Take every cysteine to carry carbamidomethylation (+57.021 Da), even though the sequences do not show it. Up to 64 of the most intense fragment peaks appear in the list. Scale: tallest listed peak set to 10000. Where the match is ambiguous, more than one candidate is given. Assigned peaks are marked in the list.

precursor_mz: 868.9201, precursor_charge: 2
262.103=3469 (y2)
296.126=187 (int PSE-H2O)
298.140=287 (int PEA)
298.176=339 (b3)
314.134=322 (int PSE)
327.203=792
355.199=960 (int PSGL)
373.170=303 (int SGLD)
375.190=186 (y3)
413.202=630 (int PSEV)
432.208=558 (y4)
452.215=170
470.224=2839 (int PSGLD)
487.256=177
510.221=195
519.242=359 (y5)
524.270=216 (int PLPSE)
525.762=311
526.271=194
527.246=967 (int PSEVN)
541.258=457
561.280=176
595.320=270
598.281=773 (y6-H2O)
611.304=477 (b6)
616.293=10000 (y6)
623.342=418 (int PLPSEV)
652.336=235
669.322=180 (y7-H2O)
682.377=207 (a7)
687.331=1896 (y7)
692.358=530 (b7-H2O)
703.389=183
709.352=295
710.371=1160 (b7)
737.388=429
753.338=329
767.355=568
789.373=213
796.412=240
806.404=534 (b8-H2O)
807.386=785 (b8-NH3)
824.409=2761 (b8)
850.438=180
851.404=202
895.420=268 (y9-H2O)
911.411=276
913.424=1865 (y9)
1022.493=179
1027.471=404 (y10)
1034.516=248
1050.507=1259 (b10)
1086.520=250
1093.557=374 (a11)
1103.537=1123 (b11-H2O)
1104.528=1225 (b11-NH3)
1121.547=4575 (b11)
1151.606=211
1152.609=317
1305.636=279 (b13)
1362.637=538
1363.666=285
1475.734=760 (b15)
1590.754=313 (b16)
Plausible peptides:
1. SPLPSEVNPEAPSGLDQ, 99%
Modified residues: none
Molecular formula: C74H117N19O29
Calculated mass: 1735.8265 Da
Precursor mass error: -0.5 ppm
Intensity explained: 85%
Measured neutral mass: 1735.826 Da
Cleavage: one end was not made by the enzyme

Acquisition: Organism of origin: Myxococcus xanthus. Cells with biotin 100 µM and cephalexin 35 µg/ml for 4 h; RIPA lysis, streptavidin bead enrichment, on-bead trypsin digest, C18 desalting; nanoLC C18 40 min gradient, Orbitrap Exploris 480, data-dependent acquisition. Conditions of this sample: material: cells; treatment: biotin 100 µM and cephalexin 35 µg/ml; time: 4 h; medium: 1% CTT liquid medium; extract: streptavidin enrichment of biotinylated proteins, on-bead tryptic digest. The proteins underwent trypsin digestion. Tandem mass spectra were obtained on Orbitrap Exploris 480 by means of HCD fragmentation.